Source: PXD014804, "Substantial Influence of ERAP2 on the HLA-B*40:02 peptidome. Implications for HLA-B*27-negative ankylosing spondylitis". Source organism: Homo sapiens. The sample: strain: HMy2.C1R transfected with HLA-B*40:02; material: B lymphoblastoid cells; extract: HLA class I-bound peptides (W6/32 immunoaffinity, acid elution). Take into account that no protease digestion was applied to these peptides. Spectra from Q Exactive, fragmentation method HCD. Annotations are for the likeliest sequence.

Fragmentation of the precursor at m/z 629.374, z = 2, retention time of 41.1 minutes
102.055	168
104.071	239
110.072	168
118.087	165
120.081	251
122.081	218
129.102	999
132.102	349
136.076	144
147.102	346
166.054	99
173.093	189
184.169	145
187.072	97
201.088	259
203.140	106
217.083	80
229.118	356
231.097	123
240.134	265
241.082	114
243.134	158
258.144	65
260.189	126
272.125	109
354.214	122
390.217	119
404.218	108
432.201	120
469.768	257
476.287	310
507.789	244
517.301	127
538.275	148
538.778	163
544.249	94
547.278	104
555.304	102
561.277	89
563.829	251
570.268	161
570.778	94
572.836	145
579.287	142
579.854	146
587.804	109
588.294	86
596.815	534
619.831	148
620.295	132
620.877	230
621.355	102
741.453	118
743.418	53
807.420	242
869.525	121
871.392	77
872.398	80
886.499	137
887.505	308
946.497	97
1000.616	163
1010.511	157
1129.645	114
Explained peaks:
mz,ion
132.102,y1 +L
517.301,y4 +KQE
887.505,y7 +EKI
1000.616,y8 +L
1129.645,y9 +E
258.144,b2 +KE
741.453,b6
563.829,b9²⁺ +KQE
243.134,y2-H2O
869.525,y7-H2O
240.134,b2-H2O
555.304,b9-NH3²⁺
102.055,E immonium
Ranking: {"KELEKIKQEL": "firm"}
Mods: none
Species: Homo sapiens
Observed mass: 1256.733 Da